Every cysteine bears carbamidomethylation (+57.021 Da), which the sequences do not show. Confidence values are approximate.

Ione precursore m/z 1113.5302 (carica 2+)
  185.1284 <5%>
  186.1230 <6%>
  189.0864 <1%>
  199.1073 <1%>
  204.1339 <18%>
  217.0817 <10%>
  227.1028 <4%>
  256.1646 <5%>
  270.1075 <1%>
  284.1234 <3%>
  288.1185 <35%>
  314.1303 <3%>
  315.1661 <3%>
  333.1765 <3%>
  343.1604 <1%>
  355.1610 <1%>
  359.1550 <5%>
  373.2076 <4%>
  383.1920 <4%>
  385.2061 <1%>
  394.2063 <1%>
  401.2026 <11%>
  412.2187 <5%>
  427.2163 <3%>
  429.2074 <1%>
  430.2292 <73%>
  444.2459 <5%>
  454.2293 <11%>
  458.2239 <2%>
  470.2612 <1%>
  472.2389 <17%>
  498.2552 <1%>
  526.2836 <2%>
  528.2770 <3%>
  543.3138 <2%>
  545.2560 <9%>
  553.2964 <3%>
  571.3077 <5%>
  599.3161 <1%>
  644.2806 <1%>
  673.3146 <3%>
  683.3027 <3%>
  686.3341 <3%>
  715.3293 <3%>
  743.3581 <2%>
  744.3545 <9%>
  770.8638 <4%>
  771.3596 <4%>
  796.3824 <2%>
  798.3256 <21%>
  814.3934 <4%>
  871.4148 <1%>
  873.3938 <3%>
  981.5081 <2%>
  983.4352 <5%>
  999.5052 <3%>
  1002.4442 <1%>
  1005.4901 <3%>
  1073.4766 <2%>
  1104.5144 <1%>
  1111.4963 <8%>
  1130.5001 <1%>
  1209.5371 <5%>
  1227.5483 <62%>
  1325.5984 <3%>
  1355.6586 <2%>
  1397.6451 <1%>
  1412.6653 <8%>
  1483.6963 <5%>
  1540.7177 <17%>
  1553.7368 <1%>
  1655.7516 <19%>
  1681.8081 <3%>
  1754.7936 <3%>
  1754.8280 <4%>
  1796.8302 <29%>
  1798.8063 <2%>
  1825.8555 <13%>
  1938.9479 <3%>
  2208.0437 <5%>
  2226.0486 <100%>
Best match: SEALAVDGAGKPGAEEAQDPEGK (prob. 99%)
PTMs: none; Molecular formula: C92H148N26O38; Theoretical neutral mass: 2225.0448 Da; Error: +0.5 ppm; Bonds covered: 20 of 22; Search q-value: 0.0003; Measured neutral mass: 2225.046 Da
Peak identities:
2226.0486,precursor
430.2292,y4
1227.5483,y12
288.1185,b3
1796.8302,b19
1655.7516,y17
204.1339,y2
472.2389,b5
1540.7177,y16
1825.8555,y19
454.2293,b5-H2O
401.2026,b4
217.0817,b2
545.2560,y5
744.3545,y7
1412.6653,y14
186.1230,y2-H2O
571.3077,b6
1209.5371,y12-H2O
1483.6963,y15
185.1284,int. AL
412.2187,y4-H2O
256.1646,int. ALA
444.2459,a5
1754.8280,y18
373.2076,a4
227.1028,int. PE
771.3596,y16++ M+1
383.1920,b4-H2O
814.3934,b9
770.8638,y16++
686.3341,b7
873.3938,y8
1681.8081,b18
1005.4901,y21++
1938.9479,y20
673.3146,y6
553.2964,b6-H2O
284.1234,int. PEG
333.1765,y3
999.5052,b11
315.1661,y3-H2O
981.5081,b11-H2O
796.3824,b9-H2O
1073.4766,y10
743.3581,b8
543.3138,a6
343.1604,int. AVDG
385.2061,int. EALA
270.1075,b3-H2O
199.1073,int. PE-CO
871.4148,b10
1104.5144,precursor-H2O++
1553.7368,b17
1002.4442,y9
1130.5001,y11
189.0864,a2
355.1610,int. PGAE

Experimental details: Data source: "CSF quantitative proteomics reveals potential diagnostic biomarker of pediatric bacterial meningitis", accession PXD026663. The specimen is from Homo sapiens. Sample details: material: cerebrospinal fluid. The protease used was trypsin. Acquired on Q Exactive. Processing: isotope clusters collapsed and converted to charge 1; other peaks left as measured.